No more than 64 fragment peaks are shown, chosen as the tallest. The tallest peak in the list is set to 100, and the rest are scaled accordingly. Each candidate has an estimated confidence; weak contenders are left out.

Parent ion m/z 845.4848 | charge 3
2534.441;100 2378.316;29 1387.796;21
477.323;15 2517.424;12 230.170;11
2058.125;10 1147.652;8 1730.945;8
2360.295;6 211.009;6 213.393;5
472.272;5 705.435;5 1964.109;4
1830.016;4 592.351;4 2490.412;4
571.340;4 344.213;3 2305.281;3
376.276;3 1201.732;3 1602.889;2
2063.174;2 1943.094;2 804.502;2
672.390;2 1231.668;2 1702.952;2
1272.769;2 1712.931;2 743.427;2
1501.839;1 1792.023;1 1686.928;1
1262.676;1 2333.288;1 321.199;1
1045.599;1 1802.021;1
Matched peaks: [(376.28, "y1"), (477.32, "y2"), (592.35, "y3"), (705.44, "y4"), (804.50, "y5"), (1147.65, "y9"), (1262.68, "y10"), (1792.02, "y13"), (1964.11, "y15"), (2063.17, "y16"), (344.21, "b1"), (472.27, "b2"), (571.34, "b3"), (672.39, "b4"), (743.43, "b5"), (1201.73, "b7"), (1272.77, "b8"), (1387.80, "b9"), (1501.84, "b11"), (1602.89, "b12"), (1730.95, "b13"), (1830.02, "b14"), (1943.09, "b15"), (2058.13, "b16"), (1712.93, "b13-H2O"), (1702.95, "a13"), (1802.02, "a14"), (2534.44, "prec"), (230.17, "tag ion")]
Shortlist:
* (+229.16)-NQVTATK(+229.16)ADGGTQVIDTK(+229.16) | very strong, 99%
Modified residues: a TMT 6/10/11-plex tag on the N-terminus, a TMT 6/10/11-plex tag on K7 and a TMT 6/10/11-plex tag on K18
Theoretical neutral mass: 2533.4320 Da
Intensity explained: 76%
Cleavages seen: 15 of 17
Protein match: Dihydrolipoyl dehydrogenase, mitochondrial (DLD, P09622)
Location: 160-177
Precursor neutral mass: 2533.433 Da
Residues whose order the peaks leave open: T6-K7

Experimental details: Sampled organism(s): Homo sapiens. Experimental condition: material: esophageal biopsy; multiplexed: Barrett's esophagus, paired adjacent normal and non-Barrett's control biopsies. Enzyme used for proteolysis: trypsin. Analysis was carried out on Q Exactive HF-X. Charge deconvolution was applied to those fragments whose charge was readable.